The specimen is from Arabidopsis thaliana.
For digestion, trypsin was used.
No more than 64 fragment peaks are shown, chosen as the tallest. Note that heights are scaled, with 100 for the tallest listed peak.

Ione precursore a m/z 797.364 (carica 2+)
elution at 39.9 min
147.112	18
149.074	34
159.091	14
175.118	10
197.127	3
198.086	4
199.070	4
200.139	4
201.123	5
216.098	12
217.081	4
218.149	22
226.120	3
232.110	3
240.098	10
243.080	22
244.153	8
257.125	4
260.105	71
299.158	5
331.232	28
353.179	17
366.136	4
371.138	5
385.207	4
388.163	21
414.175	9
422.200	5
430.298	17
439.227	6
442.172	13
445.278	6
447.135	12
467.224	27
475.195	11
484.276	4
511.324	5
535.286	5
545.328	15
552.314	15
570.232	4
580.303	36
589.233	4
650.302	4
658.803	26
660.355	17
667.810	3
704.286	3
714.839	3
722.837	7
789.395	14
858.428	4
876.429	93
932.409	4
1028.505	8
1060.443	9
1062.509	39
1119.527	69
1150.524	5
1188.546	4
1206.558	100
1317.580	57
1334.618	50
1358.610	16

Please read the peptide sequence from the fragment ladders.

In neutral form, the 2+ precursor at m/z 797.364 has a mass of 1592.713 Da.

y series, read from the C-terminus, starting from water plus a proton (19.018):
y1 147.112: +128.094 = K
y2 218.149: +71.037 = A
y3 331.232: +113.083 = L/I
y4 430.298: +99.066 = V
y5 545.328: +115.030 = D
y6 660.355: +115.027 = D
y7 789.395: +129.040 = E
y8 876.429: +87.034 = S
y9 1062.509: +186.080 = W
y10 1119.527: +57.018 = G
y11 1206.558: +87.031 = S
y12 1334.618: +128.060 = Q
Going from the last y ion to the whole peptide (MH+): 259.10 = possibly C + R, or M + Q (order not shown)

The b ions, taken from the N-terminus, build up from a proton (1.007):
b2 260.105: +259.098 = possibly C + R, or M + Q (order not shown)
b3 388.163: +128.058 = Q
b4 475.195: +87.032 = S

Together the steps give <gap 259.098>QSGWSEDDVLAK, with each open stretch written as its mass. Any L could be I.

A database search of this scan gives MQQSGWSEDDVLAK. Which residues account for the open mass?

259.098: MQ, 259.099 by calculation
Peptide mass: 1592.714 Da (calculated).

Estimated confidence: near certain
Explained peaks: 1206.558 = y11; 876.429 = y8; 260.105 = b2; 1119.527 = y10; 1317.580 = y12-NH3; 1334.618 = y12; 1062.509 = y9; 331.232 = y3; 658.803 = y12-H2O²⁺; 243.080 = b2-NH3; 218.149 = y2; 388.163 = b3; 147.112 = y1; 430.298 = y4; 660.355 = y6; 545.328 = y5; 159.091 = imm(W); 789.395 = y7; 447.135 = internal SEDD; 216.098 = internal QS; 475.195 = b4; 722.837 = y13-H2O²⁺; 371.138 = b3-NH3; 201.123 = y2-NH3; 257.125 = internal QQ; 198.086 = internal QS-H2O; 200.139 = y2-H2O; 217.081 = internal SE; 1188.546 = y11-H2O; 199.070 = internal SE-H2O; 667.810 = y12²⁺; 232.110 = a2